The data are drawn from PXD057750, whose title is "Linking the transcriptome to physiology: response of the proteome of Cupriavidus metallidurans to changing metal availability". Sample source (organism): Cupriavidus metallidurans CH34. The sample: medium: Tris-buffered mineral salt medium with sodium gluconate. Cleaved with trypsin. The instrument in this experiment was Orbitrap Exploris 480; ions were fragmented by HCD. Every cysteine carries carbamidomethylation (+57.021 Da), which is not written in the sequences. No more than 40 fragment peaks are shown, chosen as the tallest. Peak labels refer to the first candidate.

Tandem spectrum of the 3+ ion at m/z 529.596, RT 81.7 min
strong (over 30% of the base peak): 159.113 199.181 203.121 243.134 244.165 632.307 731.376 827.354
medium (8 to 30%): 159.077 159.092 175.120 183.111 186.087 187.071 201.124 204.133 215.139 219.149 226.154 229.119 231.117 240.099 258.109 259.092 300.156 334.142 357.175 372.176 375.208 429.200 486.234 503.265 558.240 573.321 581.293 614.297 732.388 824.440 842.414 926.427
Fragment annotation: {"159.077": "a2", "187.071": "b2", "226.154": "y2-H2O", "244.165": "y2", "300.156": "b3", "357.175": "int(QVE)", "372.176": "int(LEE)", "375.208": "y3", "429.200": "b4", "486.234": "y4-NH3", "503.265": "y4", "558.240": "b5", "614.297": "y5-H2O", "632.307": "y5", "731.376": "y6", "842.414": "y7-NH3"}
Best hit: ADLEELGQVEQMPK (very strong, 99%)
Mods: none | Chemical formula: C67H111N17O25S | Calculated mass: 1585.7658 Da | Intensity explained: 46% | Bonds covered: 9 of 13 | Protein match: Translation initiation factor IF-3 (infC, Q1LP79) | Location: 125-138